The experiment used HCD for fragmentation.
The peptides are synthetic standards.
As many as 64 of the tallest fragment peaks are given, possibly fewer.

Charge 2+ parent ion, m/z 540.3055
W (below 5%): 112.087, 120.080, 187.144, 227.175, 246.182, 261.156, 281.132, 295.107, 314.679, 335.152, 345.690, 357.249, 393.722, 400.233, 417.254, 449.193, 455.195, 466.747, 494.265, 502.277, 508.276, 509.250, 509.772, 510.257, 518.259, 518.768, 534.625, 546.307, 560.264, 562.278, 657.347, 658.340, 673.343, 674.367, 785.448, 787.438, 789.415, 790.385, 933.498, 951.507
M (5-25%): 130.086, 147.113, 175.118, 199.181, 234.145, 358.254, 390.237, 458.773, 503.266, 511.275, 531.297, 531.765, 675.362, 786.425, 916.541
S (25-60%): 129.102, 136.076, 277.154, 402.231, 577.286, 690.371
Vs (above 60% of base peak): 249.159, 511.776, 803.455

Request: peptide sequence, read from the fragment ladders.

With a charge of 2+, the precursor at m/z 540.3055 amounts to 1078.596 Da as a neutral molecule.

y series, read from the C-terminus, starting from water plus a proton (19.018):
y1 147.113: +128.095 = K
y2 261.156: +114.043 = N
y3 417.254: +156.098 = R
y4 577.286: +160.032 = C(+57.02)
y5 690.371: +113.085 = L/I
y6 803.455: +113.084 = L/I
y7 916.541: +113.086 = L/I
From the last y ion up to MH+: 163.06 = Y

Take a proton (1.007) as the start and read the b series from the N-terminus:
b2 277.154: +276.147 = a gap consistent with L/I + Y
b3 390.237: +113.083 = L/I
b? 933.498: +543.261 = unidentified residues
The last b ion falls 128.10 short of MH+ minus water, which corresponds to K

The peptide in the match is YILLC[+57.0215]RNK, at 1078.596 Da by calculation. The steps do not tell L from I, so the letters chosen there are not shown by the ladders.

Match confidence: very strong, 99%
Annotated peaks: {"112.087": "imm. R-17", "129.102": "y1-18", "130.086": "y1-17", "136.076": "imm. Y", "147.113": "y1", "199.181": "int(IL-28)", "227.175": "int(IL)", "249.159": "a2", "261.156": "y2", "277.154": "b2", "345.690": "y5(2+)", "390.237": "b3", "393.722": "y6-17(2+)", "400.233": "y3-17", "402.231": "y6(2+)", "417.254": "y3", "458.773": "y7(2+)", "531.297": "precursor-18(2+)", "560.264": "y4-17", "577.286": "y4", "673.343": "y5-17", "690.371": "y5", "786.425": "y6-17", "803.455": "y6", "916.541": "y7", "933.498": "b7"}